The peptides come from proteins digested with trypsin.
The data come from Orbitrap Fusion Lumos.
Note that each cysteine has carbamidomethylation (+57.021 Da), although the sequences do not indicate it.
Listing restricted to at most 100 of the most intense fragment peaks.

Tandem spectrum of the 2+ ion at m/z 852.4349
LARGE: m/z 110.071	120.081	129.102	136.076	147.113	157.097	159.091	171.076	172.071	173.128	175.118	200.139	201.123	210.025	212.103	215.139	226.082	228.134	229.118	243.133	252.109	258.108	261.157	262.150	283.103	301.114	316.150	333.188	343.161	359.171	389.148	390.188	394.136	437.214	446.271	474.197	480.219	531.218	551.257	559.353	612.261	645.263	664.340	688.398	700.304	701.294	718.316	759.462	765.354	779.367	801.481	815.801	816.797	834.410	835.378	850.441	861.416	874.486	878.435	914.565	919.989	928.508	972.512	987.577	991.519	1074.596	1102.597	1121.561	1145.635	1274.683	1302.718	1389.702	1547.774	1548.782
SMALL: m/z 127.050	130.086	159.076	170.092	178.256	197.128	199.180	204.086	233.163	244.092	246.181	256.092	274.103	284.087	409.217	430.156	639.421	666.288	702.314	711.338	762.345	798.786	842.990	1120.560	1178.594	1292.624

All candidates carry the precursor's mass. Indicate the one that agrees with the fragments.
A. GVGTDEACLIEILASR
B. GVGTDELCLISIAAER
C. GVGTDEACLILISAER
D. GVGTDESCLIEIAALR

A (GVGTDEACLIEILASR).

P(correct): 99%
Matched peaks:
y9	1074.596
y10	1145.635
y6	688.398
y7	801.481
a2	129.102
y8	914.565
y4	446.271
y12	1389.702
y5	559.353
y11	1274.683
y1	175.118
y3	333.188
EACL internal	474.197
y14 iso1	1548.782
b2	157.097
y2	262.150
y14	1547.774
b7-18	612.261
GTD internal	274.103
GTD-18 internal	256.092